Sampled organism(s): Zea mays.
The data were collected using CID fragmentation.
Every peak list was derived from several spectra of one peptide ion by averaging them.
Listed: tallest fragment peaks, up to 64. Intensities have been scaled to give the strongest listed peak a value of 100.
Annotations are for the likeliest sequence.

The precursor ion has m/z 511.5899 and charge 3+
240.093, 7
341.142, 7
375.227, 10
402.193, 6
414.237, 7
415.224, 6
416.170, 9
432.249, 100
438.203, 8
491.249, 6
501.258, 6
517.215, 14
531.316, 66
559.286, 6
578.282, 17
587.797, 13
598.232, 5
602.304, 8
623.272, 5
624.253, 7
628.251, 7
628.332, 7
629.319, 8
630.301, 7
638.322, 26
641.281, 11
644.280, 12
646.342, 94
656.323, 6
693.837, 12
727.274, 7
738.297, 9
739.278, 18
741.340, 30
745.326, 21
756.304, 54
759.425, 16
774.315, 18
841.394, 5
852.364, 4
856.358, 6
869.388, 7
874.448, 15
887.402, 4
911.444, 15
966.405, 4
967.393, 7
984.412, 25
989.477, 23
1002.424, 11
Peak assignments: y3 (375.227), y4 (432.249), y5 (531.316), y6 (646.342), y7 (759.425), y8 (874.448), y9 (989.477), y10^2+ (559.286), y11^2+ (587.797), y12^2+ (638.322), b4 (416.170), b7 (774.315), b8 (887.402), b9 (1002.424), b12^2+ (623.272), y4-H2O (414.237), y4-NH3 (415.224), y6-H2O (628.332), y6-NH3 (629.319), y13-NH3^2+ (693.837), b2-H2O (240.093), b3-H2O (341.142), b6-H2O (641.281), b7-H2O (756.304), b8-H2O (869.388), b9-H2O (984.412), internal TGKD (402.193)
Plausible peptides:
1. EQTGKDDIDVGSIR (prob. 99%)
PTMs: none
Theoretical neutral mass: 1531.7478 Da
Intensity explained: 72%
Backbone bonds with an ion: 11 of 13
Order not shown by the fragments: E1-Q2, I13-R14